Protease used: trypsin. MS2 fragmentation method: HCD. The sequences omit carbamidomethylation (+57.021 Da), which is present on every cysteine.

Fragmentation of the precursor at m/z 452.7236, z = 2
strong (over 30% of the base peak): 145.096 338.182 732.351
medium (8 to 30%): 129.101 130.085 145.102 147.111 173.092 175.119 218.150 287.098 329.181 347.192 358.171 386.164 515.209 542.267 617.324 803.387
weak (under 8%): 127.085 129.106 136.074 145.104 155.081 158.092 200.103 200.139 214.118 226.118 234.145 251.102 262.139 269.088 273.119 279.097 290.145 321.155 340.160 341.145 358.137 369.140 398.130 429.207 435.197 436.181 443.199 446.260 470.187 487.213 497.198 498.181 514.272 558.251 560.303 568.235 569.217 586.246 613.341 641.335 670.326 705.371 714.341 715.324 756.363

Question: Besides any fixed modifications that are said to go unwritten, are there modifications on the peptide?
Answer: Yes. Present: deamidation on N3.

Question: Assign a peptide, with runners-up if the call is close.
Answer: TAN(deam)GNVEAK 0.99

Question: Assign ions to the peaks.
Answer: 129.10: y1-H2O+, 130.09: y1-NH3+, 145.10: a2+, 147.11: y1+, 155.08: b2-H2O+, 173.09: b2+, 200.14: y2-H2O+, 214.12: internal NV, 218.15: y2+, 287.10: internal N(deam)GN, 329.18: y3-H2O+, 347.19: y3+, 358.14: internal AN(deam)GN, 386.16: internal N(deam)GNV, 446.26: y4+, 558.25: b6+, 560.30: y5+, 617.32: y6+, 714.34: y7-H2O+, 715.32: y7-NH3+, 732.35: y7+, 803.39: y8+

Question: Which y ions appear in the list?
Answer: y1, y2, y3, y4, y5, y6, y7 and y8.

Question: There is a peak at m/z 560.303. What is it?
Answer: That's y5+ at m/z 560.303, in other words the last 5 residues (NVEAK), charge 1+.

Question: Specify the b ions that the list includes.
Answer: b2 and b6.